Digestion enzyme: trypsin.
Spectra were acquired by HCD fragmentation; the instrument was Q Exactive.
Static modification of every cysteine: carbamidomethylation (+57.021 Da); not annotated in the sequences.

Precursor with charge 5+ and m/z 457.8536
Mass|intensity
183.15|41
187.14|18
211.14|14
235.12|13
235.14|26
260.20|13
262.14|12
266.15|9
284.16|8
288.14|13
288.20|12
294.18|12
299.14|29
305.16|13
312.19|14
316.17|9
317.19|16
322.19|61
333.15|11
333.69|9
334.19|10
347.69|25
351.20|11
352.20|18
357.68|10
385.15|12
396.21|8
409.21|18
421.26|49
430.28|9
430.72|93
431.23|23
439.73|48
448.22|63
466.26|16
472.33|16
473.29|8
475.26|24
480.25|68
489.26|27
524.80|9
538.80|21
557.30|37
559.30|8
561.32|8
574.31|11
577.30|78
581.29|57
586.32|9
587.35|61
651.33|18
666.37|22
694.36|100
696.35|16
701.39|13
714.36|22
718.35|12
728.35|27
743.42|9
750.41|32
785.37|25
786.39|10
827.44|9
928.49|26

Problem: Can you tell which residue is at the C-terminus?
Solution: Lysine [K].

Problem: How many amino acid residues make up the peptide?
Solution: Length: 21 residues.

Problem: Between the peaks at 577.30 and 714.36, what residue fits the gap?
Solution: A difference of 137.06 is observed; it matches histidine (H), residue mass 137.06.

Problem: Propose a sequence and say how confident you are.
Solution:
  TRGIEHPSVVAPITIHPAFDK (prob. 99%)

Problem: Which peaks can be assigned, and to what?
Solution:
y2	262.14
y3	409.21
y5	577.30
y6	714.36
y6++	357.68
y7	827.44
y8	928.49
b5	557.30
b6	694.36
b6++	347.69
b7++	396.21
b8++	439.73
b9++	489.26
b10++	538.80
b11++	574.31
y6-H2O	696.35
b8-H2O++	430.72
a6	666.37
int(PI-CO)	183.15
int(PI)	211.14
int(HP)	235.12
int(PSV-H2O)	266.15
int(PSV)	284.16
int(PIT-H2O)	294.18
int(PIT)	312.19
int(PAF)	316.17
int(TIH-H2O)	334.19
int(TIH)	352.20
Apparently also in the isolation window: QGFCVFR, 2+, precursor 457.22. Ions: y2 322.19, b3 333.15, y3 421.26, y4 581.29, y5 728.35, y6 785.37